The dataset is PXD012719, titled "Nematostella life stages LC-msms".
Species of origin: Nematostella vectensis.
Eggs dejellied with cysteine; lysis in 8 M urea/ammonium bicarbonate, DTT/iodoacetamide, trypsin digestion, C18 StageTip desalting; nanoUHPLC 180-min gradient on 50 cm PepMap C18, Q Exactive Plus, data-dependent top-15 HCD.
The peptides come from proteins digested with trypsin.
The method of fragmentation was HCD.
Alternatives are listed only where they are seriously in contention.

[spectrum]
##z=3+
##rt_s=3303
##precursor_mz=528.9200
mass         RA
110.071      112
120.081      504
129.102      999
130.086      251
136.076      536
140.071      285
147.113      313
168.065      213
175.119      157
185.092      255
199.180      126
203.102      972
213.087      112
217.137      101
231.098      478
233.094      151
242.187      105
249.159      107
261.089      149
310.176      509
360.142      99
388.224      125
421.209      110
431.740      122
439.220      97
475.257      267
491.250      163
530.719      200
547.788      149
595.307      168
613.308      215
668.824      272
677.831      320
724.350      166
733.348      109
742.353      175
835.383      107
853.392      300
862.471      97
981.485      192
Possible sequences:
1) TEEMLKEEGVEYK: 99%
PTMs: none | Chemical formula: C68H109N15O26S | Error: -0.5 ppm | Matched intensity: 73% | Cleavages seen: 11 of 12 | Protein: Dihydrolipoyl dehydrogenase (NEMVEDRAFT_v1g177276, A7RFT6) | Residues: 407-419 | Residues whose order the peaks leave open: G9-V10
Ions assigned:
y1 +K	147.113
y2 +Y	310.176
y3 +E	439.220
y5 +GV	595.307
y6 +E	724.350
y7 +E	853.392
y8 +K	981.485
y8^2+	491.250
y9^2+ +L	547.788
y10^2+ +M	613.308
y11^2+ +E	677.831
y12^2+ +E	742.353
b2 +TE	231.098
b3 +E	360.142
y1-H2O	129.102
y1-NH3	130.086
y3-H2O	421.209
y7-H2O	835.383
y11-H2O^2+	668.824
y12-H2O^2+	733.348
b2-H2O	213.087
a2	203.102
internal-EM-CO	233.094
internal-LK	242.187
internal-EM	261.089
imm. Y	136.076